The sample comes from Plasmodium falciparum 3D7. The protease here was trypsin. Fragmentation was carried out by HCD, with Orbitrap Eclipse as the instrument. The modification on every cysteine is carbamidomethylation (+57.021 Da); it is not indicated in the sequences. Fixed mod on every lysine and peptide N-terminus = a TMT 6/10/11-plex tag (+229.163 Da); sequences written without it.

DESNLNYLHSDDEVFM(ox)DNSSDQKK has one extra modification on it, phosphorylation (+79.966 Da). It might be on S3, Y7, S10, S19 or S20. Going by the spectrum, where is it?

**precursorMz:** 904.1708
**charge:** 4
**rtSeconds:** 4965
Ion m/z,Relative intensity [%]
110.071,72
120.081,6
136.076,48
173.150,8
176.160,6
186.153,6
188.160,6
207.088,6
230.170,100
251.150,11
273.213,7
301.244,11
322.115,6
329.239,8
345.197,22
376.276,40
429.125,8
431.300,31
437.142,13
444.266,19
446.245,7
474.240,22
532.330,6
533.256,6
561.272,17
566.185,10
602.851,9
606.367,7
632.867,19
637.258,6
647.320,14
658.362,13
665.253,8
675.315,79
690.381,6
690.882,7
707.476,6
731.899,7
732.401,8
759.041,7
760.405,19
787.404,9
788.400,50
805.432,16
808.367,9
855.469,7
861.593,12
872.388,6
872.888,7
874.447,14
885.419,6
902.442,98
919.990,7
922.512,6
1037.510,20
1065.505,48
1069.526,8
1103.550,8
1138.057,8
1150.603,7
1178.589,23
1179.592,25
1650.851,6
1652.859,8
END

The modification is located at S10, i.e. DESNLNYLHS(ph)DDEVFM(ox)DNSSDQKK. Putting the modification on S10 matches b7 at 1065.505 and b8 at 1178.589; putting it on Y7 does not. Take b4 at 675.315, b5 at 788.400 and b6 at 902.442: this evidence fits S10 and not S3. What is seen for y7++ at 632.867 and y8++ at 690.381 fits S10 and does not fit S19.

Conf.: very high, 99%
Fragment matches:
intact tag 230.170
b6 902.442
b4 675.315
H immonium 110.071
b5 788.400
b7 1065.505
Y immonium 136.076
y1 376.276
y3++ 431.300
b8 13C 1179.592
b8 1178.589
b2 474.240
b1 345.197
a7 1037.510
a5 760.405
y7++ 632.867
b3 561.272
a4 647.320
a6 874.447
y3 861.593
LH internal 251.150
b13-H3PO4++ 13C 872.888
a2 446.245
y8++ 13C 690.882
y5++ 532.330
y8++ 690.381
F immonium 120.081
b6-NH3 885.419
b13-H3PO4++ 872.388